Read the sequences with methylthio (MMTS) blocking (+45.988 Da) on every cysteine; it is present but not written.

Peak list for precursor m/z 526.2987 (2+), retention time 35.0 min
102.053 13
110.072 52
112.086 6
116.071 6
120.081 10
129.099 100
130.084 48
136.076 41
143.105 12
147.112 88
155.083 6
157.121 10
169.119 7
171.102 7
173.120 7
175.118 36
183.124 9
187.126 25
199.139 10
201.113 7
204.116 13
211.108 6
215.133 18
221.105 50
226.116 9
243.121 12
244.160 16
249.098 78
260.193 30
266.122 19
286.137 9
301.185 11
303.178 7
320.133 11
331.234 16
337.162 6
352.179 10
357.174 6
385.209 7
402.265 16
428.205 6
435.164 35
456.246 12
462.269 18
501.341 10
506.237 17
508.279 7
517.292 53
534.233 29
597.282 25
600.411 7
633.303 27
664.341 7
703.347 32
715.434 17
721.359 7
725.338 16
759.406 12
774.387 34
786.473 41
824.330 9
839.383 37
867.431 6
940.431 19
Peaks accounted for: y1 = 147.112, y2 = 260.193, y3 = 331.234, y4 = 402.265, y5 = 501.341, y6 = 600.411, y7 = 715.434, y8 = 786.473, y9++ = 462.269, b2 = 266.122, b3 = 337.162, b7 = 721.359, y1-NH3 = 130.084, b2-NH3 = 249.098, b3-NH3 = 320.133, b4-NH3 = 435.164, b5-NH3 = 534.233, b6-NH3 = 633.303, b7-H2O = 703.347, b7-H2O++ = 352.179, b8-H2O = 774.387, parent-H2O++ = 517.292, internal-ADVV = 385.209, imm(H) = 110.072
Putative peptide: QHADVVAAIK
Posterior probability: 0.99
Monoisotopic mass: 1050.5822 Da | Precursor mass error: +0.6 ppm | Cleavages seen: 9 of 9 | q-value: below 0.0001 | Observed mass: 1050.583 Da | Stretches of unproven order: none

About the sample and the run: Sample organism: Gallus gallus. Spleen homogenized in SDS buffer, FASP digestion with trypsin/LysC after TCEP reduction and MMTS alkylation; nanoAcquity UPLC RP-18 160 min gradient, Q Exactive, data-dependent top-12 MS/MS, label-free quantification. Experimental condition: strain: specific-pathogen-free White Leghorn; material: spleen; time: 4 days post-infection. Digestion of the proteins employed trypsin. The peptides were measured on Q Exactive.